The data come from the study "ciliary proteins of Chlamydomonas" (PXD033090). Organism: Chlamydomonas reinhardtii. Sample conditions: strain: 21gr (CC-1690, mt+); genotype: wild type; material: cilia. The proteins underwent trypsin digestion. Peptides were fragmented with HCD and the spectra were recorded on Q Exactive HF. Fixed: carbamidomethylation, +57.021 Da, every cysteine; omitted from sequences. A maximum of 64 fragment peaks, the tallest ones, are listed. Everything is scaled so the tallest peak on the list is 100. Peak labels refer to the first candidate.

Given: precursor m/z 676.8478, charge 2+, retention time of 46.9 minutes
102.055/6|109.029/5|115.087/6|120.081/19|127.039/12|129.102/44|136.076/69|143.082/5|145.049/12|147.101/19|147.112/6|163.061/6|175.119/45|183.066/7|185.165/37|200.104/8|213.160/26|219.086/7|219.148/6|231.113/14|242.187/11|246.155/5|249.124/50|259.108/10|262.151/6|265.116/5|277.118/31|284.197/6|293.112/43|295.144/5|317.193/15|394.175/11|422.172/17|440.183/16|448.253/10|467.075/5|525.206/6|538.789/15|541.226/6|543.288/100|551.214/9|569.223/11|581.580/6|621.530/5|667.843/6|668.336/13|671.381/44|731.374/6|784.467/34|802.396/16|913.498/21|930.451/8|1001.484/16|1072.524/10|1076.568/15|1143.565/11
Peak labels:
| m/z | ion |
|---|---|
| 543.288 | y_5 |
| 136.076 | immonium Y |
| 249.124 | a_2 |
| 175.119 | y_1 |
| 671.381 | y_6 |
| 293.112 | YE internal |
| 784.467 | y_7 |
| 277.118 | b_2 |
| 120.081 | immonium F |
| 422.172 | b_3-H2O |
| 440.183 | b_3 |
| 1076.568 | y_9 |
| 317.193 | y_3 |
| 538.789 | y_9++ |
| 668.336 | p-NH3++ |
| 242.187 | IK internal |
| 569.223 | b_4 |
| 448.253 | y_8-H2O++ |
| 259.108 | b_2-H2O |
| 551.214 | b_4-H2O |
| 667.843 | p-H2O++ |
| 115.087 | AA-CO internal |
| 541.226 | a_4 |
| 102.055 | a_1 |
| 143.082 | AA internal |
| 265.116 | YE-CO internal |
| 246.155 | y_2 |
Likeliest peptide: EFYEIKPEAAR, 99%
Mods: none | Precursor error: +2.8 ppm | Backbone bonds with an ion: 8 of 10 | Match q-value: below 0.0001 | Neutral mass: 1351.681 Da